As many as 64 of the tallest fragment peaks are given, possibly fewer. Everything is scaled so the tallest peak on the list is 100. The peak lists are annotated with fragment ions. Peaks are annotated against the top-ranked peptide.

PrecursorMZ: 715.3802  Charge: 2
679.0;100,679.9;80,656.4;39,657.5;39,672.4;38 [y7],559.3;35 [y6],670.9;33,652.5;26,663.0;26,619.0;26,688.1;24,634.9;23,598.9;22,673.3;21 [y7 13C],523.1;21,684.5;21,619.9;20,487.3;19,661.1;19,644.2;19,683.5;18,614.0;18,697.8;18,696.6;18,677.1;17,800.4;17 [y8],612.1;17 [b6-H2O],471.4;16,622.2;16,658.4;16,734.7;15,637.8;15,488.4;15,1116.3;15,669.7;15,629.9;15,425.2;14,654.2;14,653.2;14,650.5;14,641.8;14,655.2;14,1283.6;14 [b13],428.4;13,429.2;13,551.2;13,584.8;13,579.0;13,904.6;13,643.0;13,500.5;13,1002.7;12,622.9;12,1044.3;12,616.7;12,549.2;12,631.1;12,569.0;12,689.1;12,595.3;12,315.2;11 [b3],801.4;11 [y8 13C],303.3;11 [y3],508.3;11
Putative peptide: DAQDSLKLAQGVGK - 99%
Modified residues: none
Precursor error: -8.0 ppm
Explained intensity: 14%
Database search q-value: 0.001
Measured neutral mass: 1428.746 Da
Stretches of unproven order: D1-Q3, D4-L6, A9-G11, V12-G13

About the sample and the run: Species: Pseudomonas putida KT2440. Sample details: strain: KT2440; material: PHA granules; medium: M63 nitrogen-limited minimal medium with 15 mM sodium octanoate; time: 24 hours; extract: glycerol gradient granule isolation. Protein cleavage by trypsin. The spectra come from LTQ Orbitrap Velos, and fragmentation was by CID. Fragment masses are of low resolution, good to about 0.5 m/z.